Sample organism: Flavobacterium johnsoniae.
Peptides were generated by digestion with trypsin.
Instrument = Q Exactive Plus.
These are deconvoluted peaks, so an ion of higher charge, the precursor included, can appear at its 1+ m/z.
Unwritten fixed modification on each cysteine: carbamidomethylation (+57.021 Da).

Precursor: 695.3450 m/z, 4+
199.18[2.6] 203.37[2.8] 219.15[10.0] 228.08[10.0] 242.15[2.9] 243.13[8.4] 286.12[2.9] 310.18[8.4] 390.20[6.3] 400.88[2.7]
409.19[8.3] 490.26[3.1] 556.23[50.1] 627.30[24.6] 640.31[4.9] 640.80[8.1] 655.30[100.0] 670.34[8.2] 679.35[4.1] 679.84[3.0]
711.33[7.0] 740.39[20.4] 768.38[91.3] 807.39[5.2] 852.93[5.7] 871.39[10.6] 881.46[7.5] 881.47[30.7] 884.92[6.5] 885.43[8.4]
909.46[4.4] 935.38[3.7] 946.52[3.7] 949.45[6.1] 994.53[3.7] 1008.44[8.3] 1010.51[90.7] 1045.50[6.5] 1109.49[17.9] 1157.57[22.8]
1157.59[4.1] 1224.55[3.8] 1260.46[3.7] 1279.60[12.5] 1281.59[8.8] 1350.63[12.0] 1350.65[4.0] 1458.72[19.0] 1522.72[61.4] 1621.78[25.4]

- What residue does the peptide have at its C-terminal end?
  Lysine, written K.

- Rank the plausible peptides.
  RDHM[+15.9949]VLLEFVTAAGITHGM[+15.9949]DELYK
How sure: 99%
Lower-ranked matches: none

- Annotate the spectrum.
  242.15  internal AGI
243.13  internal LE
310.18  y2
390.20  internal LEF
409.19  b3
556.23  b4
627.30  a5
640.31  y11^2
655.30  b5
670.34  b11-18^2
679.35  b11^2
711.33  y13^2
740.39  a6
768.38  b6
807.39  y7-64
852.93  y16-64^2
871.39  y7
881.47  b7
884.92  y16^2
946.52  b8-64
949.45  y17^2
1008.44  y8
1010.51  b8
1045.50  y9-64
1109.49  y9
1157.57  b9
1279.60  y11
1350.63  y12
1458.72  y14-64
1522.72  y14
1621.78  y15